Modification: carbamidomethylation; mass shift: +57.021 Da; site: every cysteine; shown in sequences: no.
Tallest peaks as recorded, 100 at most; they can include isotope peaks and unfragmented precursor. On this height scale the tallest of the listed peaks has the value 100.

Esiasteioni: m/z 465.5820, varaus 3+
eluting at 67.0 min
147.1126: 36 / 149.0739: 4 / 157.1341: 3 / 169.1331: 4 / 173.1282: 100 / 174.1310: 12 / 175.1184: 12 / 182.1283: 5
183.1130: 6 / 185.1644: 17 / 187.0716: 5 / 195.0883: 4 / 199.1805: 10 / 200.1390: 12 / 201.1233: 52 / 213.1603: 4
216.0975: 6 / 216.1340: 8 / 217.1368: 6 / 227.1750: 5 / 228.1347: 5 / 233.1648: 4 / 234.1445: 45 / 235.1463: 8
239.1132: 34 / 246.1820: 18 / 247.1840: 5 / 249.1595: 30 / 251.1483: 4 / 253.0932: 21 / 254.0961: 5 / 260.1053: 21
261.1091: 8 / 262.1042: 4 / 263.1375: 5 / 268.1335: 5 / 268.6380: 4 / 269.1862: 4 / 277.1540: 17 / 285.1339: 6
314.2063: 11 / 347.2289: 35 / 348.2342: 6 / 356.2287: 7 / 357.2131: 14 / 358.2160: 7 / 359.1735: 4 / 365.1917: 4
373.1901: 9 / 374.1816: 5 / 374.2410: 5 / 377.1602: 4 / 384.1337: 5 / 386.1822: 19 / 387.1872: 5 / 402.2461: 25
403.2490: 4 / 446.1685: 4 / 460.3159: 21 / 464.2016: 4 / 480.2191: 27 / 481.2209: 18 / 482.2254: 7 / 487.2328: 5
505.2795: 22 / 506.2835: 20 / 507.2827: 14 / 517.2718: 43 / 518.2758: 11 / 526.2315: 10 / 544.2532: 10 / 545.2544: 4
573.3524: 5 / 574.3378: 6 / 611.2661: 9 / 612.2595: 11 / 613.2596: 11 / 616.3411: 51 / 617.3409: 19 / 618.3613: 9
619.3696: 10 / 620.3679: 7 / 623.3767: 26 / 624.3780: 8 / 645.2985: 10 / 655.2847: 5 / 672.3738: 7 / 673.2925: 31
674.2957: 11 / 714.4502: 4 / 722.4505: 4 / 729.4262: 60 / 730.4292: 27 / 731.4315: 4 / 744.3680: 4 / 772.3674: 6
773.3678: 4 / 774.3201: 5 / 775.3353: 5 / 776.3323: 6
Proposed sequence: THFTGEVYILSK
Estimated probability: 0.99
Formula: C65H99N15O19; Monoisotopic mass: 1393.7242 Da; Explained intensity: 30%; Bonds covered: 10 of 11; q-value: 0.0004; Source protein: Elongation factor Tu (tuf1, Q1LI13); Species: Cupriavidus metallidurans; Specificity: one end was not made by the enzyme
Peak assignments:
147.1126 y1
234.1445 y2
347.2289 y3
460.3159 y4
623.3767 y5
722.4505 y6
505.2795 y9++
239.1132 b2
386.1822 b3
487.2328 b4
544.2532 b5
673.2925 b6
772.3674 b7
216.1340 y2-H2O
526.2315 b5-H2O
655.2847 b6-H2O
645.2985 a6
744.3680 a7
314.2063 ILS internal
387.1872 TGEV internal
235.1463 y2 13C
348.2342 y3 13C
545.2544 b5 13C
624.3780 y5 13C
674.2957 b6 13C
773.3678 b7 13C

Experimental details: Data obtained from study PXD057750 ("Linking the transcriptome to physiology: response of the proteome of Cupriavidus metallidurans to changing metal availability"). Taxon: Cupriavidus metallidurans CH34. Sample conditions: medium: Tris-buffered mineral salt medium with sodium gluconate. Proteolysis was carried out with trypsin. Instrument and fragmentation method: Orbitrap Exploris 480, HCD.